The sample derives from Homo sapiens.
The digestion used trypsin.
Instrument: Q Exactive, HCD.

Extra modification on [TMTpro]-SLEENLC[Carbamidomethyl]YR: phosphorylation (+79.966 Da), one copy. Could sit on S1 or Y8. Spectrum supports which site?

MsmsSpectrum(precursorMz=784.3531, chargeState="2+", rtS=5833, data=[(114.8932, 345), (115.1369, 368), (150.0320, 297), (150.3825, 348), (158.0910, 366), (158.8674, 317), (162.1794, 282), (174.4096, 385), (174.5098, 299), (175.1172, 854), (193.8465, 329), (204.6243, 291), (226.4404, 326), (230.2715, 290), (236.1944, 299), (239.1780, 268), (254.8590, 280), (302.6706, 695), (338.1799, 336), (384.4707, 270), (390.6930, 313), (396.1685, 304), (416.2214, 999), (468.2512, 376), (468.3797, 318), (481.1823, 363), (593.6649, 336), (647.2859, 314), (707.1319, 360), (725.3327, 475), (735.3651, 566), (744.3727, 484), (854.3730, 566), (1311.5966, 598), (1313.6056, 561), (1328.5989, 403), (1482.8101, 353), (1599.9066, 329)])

A fit to y2 at 338.1799, y5 at 725.3327 and y6 at 854.3730 is obtained with S1 and not with Y8. The modified residue is S1: [TMTpro]-S[Phospho]LEENLC[Carbamidomethyl]YR.

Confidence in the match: 99%
Marked peaks: y1-NH3 = 158.0910, y1 = 175.1172, y2 = 338.1799, y3-NH3 = 481.1823, y5 = 725.3327, precursor-H3PO4++ = 735.3651, y6 = 854.3730